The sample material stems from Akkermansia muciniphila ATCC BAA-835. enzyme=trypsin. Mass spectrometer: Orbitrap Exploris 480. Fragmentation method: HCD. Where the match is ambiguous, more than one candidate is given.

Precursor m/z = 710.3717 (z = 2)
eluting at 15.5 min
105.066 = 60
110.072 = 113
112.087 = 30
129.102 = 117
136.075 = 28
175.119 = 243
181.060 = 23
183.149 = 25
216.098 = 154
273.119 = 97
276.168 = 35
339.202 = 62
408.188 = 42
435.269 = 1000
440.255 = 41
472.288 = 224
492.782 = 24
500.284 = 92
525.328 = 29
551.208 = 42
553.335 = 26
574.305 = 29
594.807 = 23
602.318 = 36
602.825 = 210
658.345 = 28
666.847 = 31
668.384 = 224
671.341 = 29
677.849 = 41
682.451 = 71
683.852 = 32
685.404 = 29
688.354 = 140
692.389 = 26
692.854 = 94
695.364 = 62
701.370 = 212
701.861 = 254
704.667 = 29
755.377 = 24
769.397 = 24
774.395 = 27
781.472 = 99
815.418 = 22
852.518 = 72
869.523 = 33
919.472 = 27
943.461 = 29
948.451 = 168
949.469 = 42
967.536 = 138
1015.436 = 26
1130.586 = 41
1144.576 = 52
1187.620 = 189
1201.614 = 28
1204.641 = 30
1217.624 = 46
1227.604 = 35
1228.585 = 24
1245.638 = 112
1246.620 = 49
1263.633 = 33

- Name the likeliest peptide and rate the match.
  SQGYDALGRPVTR (99%)

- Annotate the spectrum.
  112.087: imm R-NH3; 136.075: imm Y; 175.119: y1; 216.098: b2; 273.119: b3; 276.168: y2; 435.269: y8^2; 472.288: y4; 492.782: y9^2; 551.208: b5; 574.305: y10^2; 602.825: y11^2; 658.345: y12-NH3^2; 666.847: y12^2; 668.384: y6-NH3; 685.404: y6; 701.370: prec-H2O^2; 701.861: prec-NH3^2; 781.472: y7-NH3; 869.523: y8; 948.451: b9; 967.536: y9-NH3; 1130.586: y10-NH3; 1144.576: b11; 1187.620: y11-NH3; 1204.641: y11; 1227.604: b12-H2O; 1228.585: b12-NH3

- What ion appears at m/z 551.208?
  Identity of m/z 551.208: b5 - the first 5 residues (SQGYD), charge 1+.

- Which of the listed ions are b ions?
  b2, b3, b5, b9 and b11.

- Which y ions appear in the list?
  y1, y2, y4, y6, y8, y9, y10, y11 and y12.